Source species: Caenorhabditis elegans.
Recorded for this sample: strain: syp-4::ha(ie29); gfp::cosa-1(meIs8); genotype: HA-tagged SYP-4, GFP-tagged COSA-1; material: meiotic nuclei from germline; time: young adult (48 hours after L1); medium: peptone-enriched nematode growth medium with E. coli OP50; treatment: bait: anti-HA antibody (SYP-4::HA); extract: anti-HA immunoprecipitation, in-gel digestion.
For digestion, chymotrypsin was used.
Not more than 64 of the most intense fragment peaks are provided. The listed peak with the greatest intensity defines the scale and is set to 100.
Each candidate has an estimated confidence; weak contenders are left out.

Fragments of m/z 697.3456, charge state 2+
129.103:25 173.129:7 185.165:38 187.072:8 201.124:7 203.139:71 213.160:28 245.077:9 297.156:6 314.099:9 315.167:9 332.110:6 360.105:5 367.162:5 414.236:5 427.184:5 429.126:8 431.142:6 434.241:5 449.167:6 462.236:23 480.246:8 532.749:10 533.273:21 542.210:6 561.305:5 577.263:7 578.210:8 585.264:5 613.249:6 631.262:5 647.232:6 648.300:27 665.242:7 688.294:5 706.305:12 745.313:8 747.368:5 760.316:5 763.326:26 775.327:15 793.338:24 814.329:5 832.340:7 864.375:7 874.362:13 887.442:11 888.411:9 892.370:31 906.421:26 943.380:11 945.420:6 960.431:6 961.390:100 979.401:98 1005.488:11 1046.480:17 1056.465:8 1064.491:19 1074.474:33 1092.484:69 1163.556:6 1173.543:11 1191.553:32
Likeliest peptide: GEKFADDESIVIA [99%]
Modified residues: none; Calculated mass: 1392.6773 Da; Share of listed intensity explained: 71%; Cleavages seen: 10 of 12; From protein: Protein disulfide-isomerase 2 (pdi-2, Q17770); Protein's organism: Caenorhabditis elegans; Neutral mass: 1392.677 Da; Peptide ends: one end was not made by the enzyme; Order not fixed by the main ion series: G1-E2, I12-A13
Fragment ions:
129.103 25 ?
173.129 7 internal SI-CO
185.165 38 internal IV-CO
187.072 8 b2
201.124 7 internal SI
203.139 71 y2
213.160 28 internal IV
245.077 9 internal DE
297.156 6 b3-H2O
314.099 9 internal DES-H2O
315.167 9 b3
332.110 6 internal DES
360.105 5 internal DDE
367.162 5 ?
414.236 5 ?
427.184 5 ?
429.126 8 ?
431.142 6 internal ADDE
434.241 5 a4
449.167 6 internal FADD
462.236 23 b4
480.246 8 ?
532.749 10 ?
533.273 21 b5
542.210 6 ?
561.305 5 ?
577.263 7 ?
578.210 8 ?
585.264 5 ?
613.249 6 ?
631.262 5 ?
647.232 6 ?
648.300 27 b6
665.242 7 ?
688.294 5 ?
706.305 12 ?
745.313 8 b7-H2O
747.368 5 ?
760.316 5 ?
763.326 26 b7
775.327 15 ?
793.338 24 ?
814.329 5 ?
832.340 7 ?
864.375 7 a8
874.362 13 b8-H2O
887.442 11 ?
888.411 9 ?
892.370 31 b8
906.421 26 ?
943.380 11 ?
945.420 6 ?
960.431 6 ?
961.390 100 b9-H2O
979.401 98 b9
1005.488 11 ?
1046.480 17 ?
1056.465 8 ?
1064.491 19 a10
1074.474 33 b10-H2O
1092.484 69 b10
1163.556 6 a11
1173.543 11 b11-H2O
1191.553 32 b11